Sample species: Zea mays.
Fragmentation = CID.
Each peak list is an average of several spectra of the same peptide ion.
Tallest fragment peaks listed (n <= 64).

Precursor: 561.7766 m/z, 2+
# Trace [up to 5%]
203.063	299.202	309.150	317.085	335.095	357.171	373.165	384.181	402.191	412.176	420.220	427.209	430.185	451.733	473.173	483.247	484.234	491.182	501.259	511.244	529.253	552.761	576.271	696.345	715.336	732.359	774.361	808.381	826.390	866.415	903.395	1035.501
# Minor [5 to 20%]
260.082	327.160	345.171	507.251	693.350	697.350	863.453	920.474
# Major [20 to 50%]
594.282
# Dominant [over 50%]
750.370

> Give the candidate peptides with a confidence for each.
SDGLGVSSC(cam)IK (99%)

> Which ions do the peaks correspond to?
y7: 750.37
y5: 594.28
y9: 920.47
y6: 693.35
b3: 260.08
y8: 863.45
y4: 507.25
a4: 345.17
y3: 420.22
b5: 430.19
p-H2O++: 552.76
b5-H2O: 412.18
a6: 501.26
y5-H2O: 576.27
b2: 203.06
y7-H2O: 732.36
a5: 402.19
b4: 373.17
b6: 529.25
b6-H2O: 511.24
int SSC(cam)-H2O: 317.09
int SSC(cam): 335.10
y10: 1035.50
y9-H2O++: 451.73

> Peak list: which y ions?
y3, y4, y5, y6, y7, y8, y9 and y10.

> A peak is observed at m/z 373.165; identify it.
m/z 373.165 is identified as b4, representing the first 4 residues (SDGL), charge 1+.

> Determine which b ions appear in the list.
b2, b3, b4, b5 and b6.